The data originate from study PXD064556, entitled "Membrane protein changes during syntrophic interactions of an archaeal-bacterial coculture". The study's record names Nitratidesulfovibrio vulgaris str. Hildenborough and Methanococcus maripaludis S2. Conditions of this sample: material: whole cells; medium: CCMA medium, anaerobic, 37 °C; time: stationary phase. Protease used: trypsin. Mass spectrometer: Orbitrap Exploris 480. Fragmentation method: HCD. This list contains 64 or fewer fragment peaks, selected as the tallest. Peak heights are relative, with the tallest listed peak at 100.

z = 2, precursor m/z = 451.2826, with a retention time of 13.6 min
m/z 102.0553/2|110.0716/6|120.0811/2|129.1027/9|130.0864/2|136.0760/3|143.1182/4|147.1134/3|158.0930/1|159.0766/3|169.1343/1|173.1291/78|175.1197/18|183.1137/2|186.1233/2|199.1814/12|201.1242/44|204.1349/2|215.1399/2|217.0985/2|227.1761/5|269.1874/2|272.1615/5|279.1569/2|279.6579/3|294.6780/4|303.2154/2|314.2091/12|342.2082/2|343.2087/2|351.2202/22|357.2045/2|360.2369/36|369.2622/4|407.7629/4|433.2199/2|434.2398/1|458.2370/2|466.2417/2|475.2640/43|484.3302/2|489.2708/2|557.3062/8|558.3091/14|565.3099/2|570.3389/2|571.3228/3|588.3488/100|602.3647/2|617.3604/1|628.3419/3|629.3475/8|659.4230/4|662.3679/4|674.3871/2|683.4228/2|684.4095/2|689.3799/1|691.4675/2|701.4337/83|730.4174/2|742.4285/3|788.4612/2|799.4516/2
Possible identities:
1) SLILDGKR, very likely, 90%
Error: +12.6 ppm; Cleavages seen: 7 of 7; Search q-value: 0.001; Protein: Conserved hypothetical archaeal protein (MMP1070, Q6LYC1); Organism: Methanococcus maripaludis; Neutral mass: 900.551 Da; Residues the ladder does not order: none
Ions assigned: y5 = 588.3488 | y6 = 701.4337 | a2 = 173.1291 | b2 = 201.1242 | y4 = 475.2640 | y3 = 360.2369 | y6++ = 351.2202 | y1 = 175.1197 | b3 = 314.2091 | LI-CO internal = 199.1814 | LI internal = 227.1761 | y5++ = 294.6780 | y7++ = 407.7629 | y5-NH3 = 571.3228 | b2-H2O = 183.1137 | y3-NH3 = 343.2087 | y4-NH3 = 458.2370 | y6-NH3 = 684.4095 | GK internal = 186.1233 | y5-H2O = 570.3389 | y6-H2O = 683.4228 | y2 = 303.2154 | y1-NH3 = 158.0930